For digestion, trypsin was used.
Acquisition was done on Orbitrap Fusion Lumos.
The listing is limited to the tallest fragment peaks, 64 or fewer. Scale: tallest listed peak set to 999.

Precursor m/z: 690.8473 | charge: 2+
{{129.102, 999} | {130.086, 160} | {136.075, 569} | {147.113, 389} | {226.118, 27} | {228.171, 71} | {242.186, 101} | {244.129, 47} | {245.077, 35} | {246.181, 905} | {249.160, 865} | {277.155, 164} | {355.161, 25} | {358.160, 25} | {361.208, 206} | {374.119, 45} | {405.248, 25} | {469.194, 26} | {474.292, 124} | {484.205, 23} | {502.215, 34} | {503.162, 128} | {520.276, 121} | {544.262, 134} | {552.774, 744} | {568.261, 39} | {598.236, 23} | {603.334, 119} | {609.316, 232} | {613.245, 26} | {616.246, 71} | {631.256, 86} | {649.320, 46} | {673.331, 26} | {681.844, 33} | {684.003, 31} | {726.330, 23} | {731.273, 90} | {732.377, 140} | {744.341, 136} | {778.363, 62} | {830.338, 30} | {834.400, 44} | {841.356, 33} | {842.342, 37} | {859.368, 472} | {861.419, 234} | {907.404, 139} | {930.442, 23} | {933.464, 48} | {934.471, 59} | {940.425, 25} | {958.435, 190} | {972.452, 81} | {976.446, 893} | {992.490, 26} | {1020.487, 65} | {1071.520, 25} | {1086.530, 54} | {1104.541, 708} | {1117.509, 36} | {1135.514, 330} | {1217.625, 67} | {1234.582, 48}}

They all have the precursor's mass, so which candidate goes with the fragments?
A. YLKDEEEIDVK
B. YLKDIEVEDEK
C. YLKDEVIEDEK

YLKDEEEIDVK, option A. Matched b and y ion counts: 22 for A, 11 for B and 13 for C.

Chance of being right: 99%
What each peak is: 147.11 is y1 +K; 246.18 is y2 +V; 361.21 is y3 +D; 474.29 is y4 +I; 603.33 is y5 +E; 732.38 is y6 +E; 861.42 is y7 +E; 976.45 is y8 +D; 1104.54 is y9 +K; 552.77 is y9^2; 1217.63 is y10 +L; 609.32 is y10^2; 277.16 is b2 +YL; 405.25 is b3 +K; 520.28 is b4 +D; 649.32 is b5 +E; 778.36 is b6 +E; 907.40 is b7 +E; 1020.49 is b8 +I; 1135.51 is b9 +D; 568.26 is b9^2; 1234.58 is b10 +V; 129.10 is y1-H2O; 130.09 is y1-NH3; 228.17 is y2-H2O; 958.44 is y8-H2O; 1086.53 is y9-H2O; 544.26 is y9-NH3^2; 1117.51 is b9-H2O; 249.16 is a2; 992.49 is a8; 681.84 is parent-H2O^2; 242.19 is LK internal; 244.13 is KD internal; 245.08 is DE internal; 358.16 is EID internal; 374.12 is DEE internal; 502.22 is KDEE internal; 503.16 is DEEE internal; 136.08 is Y immonium